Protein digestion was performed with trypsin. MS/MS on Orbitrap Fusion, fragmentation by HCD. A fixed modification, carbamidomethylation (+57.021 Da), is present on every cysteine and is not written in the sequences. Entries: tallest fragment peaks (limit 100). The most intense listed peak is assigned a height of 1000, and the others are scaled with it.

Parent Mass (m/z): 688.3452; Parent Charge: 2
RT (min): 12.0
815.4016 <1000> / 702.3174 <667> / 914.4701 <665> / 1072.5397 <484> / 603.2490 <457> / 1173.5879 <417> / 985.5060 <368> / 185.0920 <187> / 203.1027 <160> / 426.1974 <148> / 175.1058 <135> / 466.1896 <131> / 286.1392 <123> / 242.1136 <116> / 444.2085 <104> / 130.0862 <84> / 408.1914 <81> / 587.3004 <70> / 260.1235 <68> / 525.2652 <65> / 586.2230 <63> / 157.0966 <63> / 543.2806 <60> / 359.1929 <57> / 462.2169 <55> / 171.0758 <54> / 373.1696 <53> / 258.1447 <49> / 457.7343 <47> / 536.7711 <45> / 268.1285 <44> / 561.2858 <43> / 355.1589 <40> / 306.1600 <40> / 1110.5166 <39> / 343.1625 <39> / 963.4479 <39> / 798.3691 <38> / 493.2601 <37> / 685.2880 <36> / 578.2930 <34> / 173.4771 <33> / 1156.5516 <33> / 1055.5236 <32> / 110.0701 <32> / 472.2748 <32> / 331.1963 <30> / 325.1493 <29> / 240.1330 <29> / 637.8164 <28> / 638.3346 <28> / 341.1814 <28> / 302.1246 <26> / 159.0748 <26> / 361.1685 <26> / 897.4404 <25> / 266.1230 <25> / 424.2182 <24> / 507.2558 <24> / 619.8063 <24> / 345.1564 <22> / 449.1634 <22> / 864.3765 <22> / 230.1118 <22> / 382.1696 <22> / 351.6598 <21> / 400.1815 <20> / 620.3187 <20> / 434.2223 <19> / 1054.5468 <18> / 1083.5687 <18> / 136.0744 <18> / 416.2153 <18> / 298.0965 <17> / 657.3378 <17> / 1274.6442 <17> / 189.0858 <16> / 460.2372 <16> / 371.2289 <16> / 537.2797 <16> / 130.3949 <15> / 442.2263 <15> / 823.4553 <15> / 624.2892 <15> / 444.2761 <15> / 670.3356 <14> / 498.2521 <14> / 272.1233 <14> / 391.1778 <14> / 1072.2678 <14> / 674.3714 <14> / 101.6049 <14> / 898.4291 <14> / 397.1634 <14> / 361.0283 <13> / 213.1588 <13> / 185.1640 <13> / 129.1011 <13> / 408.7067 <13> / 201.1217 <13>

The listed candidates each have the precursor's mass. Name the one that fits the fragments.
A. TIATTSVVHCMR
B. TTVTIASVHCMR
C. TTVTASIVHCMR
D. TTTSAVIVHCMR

D, namely TTTSAVIVHCMR.

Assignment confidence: almost certain
Peaks accounted for: y6 (815.4016), y5 (702.3174), y7 (914.4701), y9 (1072.5397), y4 (603.2490), y10 (1173.5879), y8 (985.5060), b2-H2O (185.0920), b2 (203.1027), a2 (175.1058), y3 (466.1896), b3-H2O (286.1392), internal TSA-H2O (242.1136), b5-H2O (444.2085), y10²⁺ (587.3004), internal TSA (260.1235), y4-NH3 (586.2230), b6-H2O (543.2806), internal TSAV (359.1929), b5 (462.2169), internal TS-H2O (171.0758), b4-H2O (373.1696), internal SAV (258.1447), y7²⁺ (457.7343), y9²⁺ (536.7711), b6 (561.2858), y2 (306.1600), y6-NH3 (798.3691), y8²⁺ (493.2601), y5-NH3 (685.2880), y10-H2O²⁺ (578.2930), y10-NH3 (1156.5516), H immonium (110.0701), internal SAV-H2O (240.1330), y11²⁺ (637.8164), internal SA (159.0748), y7-NH3 (897.4404), y3-NH3 (449.1634), a5 (434.2223), internal HC (298.0965), y11 (1274.6442), internal TS (189.0858), internal SAVI (371.2289), b4 (391.1778), b7 (674.3714), internal VHC (397.1634), internal VI (213.1588), internal VI-CO (185.1640)